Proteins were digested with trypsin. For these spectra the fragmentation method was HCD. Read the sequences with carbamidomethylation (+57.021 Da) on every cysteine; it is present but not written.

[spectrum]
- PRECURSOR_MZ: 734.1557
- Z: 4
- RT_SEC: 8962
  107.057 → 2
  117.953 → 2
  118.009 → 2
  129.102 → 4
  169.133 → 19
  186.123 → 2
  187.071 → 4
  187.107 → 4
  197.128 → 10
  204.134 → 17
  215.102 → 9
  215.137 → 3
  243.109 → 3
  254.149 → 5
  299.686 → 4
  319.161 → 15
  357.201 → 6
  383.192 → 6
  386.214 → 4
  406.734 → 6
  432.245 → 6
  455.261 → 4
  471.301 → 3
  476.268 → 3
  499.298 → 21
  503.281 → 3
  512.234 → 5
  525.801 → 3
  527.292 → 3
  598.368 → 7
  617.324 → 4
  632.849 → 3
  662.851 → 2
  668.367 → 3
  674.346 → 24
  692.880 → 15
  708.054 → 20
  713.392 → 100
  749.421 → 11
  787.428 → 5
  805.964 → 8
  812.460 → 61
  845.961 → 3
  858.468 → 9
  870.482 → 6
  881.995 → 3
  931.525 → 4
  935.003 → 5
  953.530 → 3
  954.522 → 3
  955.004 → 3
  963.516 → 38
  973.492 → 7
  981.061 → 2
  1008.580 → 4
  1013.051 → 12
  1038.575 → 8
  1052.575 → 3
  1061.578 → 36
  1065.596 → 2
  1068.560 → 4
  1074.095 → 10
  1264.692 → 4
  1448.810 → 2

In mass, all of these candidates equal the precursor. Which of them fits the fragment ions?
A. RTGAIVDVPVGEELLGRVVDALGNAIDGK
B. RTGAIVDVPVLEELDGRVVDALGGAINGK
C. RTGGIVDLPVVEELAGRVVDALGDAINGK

A - RTGAIVDVPVGEELLGRVVDALGNAIDGK.

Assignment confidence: near certain, 99%
Identified fragments:
129.102,y1-H2O
169.133,VP-CO internal
186.123,y2-H2O
187.071,GE internal
187.107,y2-NH3
197.128,VP internal
204.134,y2
215.102,VD internal
243.109,GNA internal
254.149,PVG internal
299.686,b6^2
319.161,y3
357.201,b7^2
383.192,PVGE internal
386.214,b4
406.734,b8^2
432.245,y4
455.261,b9^2
471.301,a5
499.298,b5
503.281,y5
512.234,PVGEE internal
598.368,b6
617.324,y6
674.346,y7
692.880,y14^2
708.054,y21^3
713.392,b7
749.421,y15^2
787.428,y8
805.964,y16^2
812.460,b8
858.468,y9
870.482,y17^2
881.995,b17^2
931.525,b18^2
935.003,y18^2
955.004,y19-NH3^2
963.516,y19^2
973.492,y10
981.061,b19^2
1008.580,b10
1013.051,y20^2
1038.575,b20^2
1052.575,y21-H2O^2
1061.578,y21^2
1065.596,b11
1074.095,b21^2